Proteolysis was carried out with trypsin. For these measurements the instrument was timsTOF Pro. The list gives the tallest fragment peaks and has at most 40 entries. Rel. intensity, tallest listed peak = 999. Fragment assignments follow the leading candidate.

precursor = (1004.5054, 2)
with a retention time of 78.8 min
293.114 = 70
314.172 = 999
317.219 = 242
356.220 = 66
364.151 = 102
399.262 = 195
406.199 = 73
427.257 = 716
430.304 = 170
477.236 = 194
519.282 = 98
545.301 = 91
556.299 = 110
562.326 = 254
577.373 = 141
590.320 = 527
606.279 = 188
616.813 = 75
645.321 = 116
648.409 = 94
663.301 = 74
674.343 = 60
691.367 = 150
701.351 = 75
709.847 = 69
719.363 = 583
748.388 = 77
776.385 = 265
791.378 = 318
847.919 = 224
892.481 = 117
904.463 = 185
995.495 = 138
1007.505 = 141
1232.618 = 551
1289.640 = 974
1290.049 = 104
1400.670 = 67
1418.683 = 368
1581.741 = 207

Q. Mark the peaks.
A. [(314.17, "b3"), (1289.64, "y12"), (427.26, "b4"), (719.36, "b6"), (1232.62, "y11"), (590.32, "b5"), (1418.68, "y13"), (791.38, "y14++"), (776.39, "b7"), (562.33, "a5"), (317.22, "y3"), (847.92, "y15++"), (1581.74, "y14"), (399.26, "a4"), (904.46, "y16++"), (430.30, "y4"), (691.37, "a6"), (577.37, "y5"), (1007.51, "y9"), (995.50, "prec-H2O++"), (892.48, "y8"), (645.32, "y12++"), (519.28, "internal ELLY"), (648.41, "y6"), (748.39, "a7"), (616.81, "y11++"), (701.35, "b6-H2O"), (406.20, "internal LYE"), (293.11, "internal YE"), (709.85, "y13++"), (1400.67, "y13-H2O"), (356.22, "internal ELL")]

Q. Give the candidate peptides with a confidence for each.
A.
1. AELLYEGPQDDEAFLGIK 99%

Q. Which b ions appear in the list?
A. b3, b4, b5, b6 and b7.

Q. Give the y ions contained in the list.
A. y3, y4, y5, y6, y8, y9, y11, y12, y13, y14, y15 and y16.

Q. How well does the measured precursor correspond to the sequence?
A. The m/z should be 1004.4991 in theory, so the error is +6.3 ppm.